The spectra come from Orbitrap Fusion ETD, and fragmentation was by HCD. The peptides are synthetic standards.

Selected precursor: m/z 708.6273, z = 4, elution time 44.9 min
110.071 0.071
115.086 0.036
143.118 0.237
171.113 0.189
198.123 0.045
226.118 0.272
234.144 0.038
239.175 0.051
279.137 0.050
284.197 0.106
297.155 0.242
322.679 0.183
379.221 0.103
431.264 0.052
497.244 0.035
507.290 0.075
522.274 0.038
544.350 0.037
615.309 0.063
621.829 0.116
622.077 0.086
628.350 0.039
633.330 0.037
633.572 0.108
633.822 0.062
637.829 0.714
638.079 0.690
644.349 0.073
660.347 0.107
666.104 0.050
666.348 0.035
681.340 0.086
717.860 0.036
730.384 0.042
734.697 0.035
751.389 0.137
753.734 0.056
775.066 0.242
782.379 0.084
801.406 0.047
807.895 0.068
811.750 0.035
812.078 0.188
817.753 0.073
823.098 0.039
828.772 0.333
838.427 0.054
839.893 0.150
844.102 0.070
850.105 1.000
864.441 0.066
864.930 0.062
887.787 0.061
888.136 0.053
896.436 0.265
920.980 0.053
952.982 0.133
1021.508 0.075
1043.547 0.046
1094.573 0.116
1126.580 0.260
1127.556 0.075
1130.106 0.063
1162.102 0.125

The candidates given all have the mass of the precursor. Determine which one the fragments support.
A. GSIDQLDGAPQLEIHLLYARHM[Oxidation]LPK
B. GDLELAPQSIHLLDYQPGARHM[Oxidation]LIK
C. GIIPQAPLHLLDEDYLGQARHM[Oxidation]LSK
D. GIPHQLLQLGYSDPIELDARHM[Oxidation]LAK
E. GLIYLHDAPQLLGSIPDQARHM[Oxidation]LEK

C
b and y ions that find a matching peak: 0 for A, 1 for B, 21 for C, 3 for D and 4 for E.

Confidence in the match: 0.99
Assignments: y2 (234.144), y9 (1043.547), y9^2 (522.274), y11^2 (660.347), y12^2 (717.860), y13^2 (782.379), y14^2 (839.893), y15^2 (896.436), y16^2 (952.982), y17^2 (1021.508), y17^3 (681.340), y19^2 (1126.580), y19^3 (751.389), y20^2 (1162.102), y20^3 (775.066), y21^3 (817.753), y22^3 (850.105), y22^4 (637.829), y23^3 (887.787), y23^4 (666.104), b2 (171.113), b3 (284.197), b15^2 (838.427), y11-64^2 (628.350), y14-64^2 (807.895), y15-64^2 (864.441), y16-64^2 (920.980), y19-64^2 (1094.573), y20-64^2 (1130.106), a2 (143.118), PQ-28 internal (198.123), PQ internal (226.118), PQA internal (297.155), PQAPL internal (507.290), PQAPLH internal (644.349), Imm-H (110.071), y22^4 isotope (638.079), y23^4 isotope (666.348), y15-64^2 isotope (864.930), y23^3 isotope (888.136)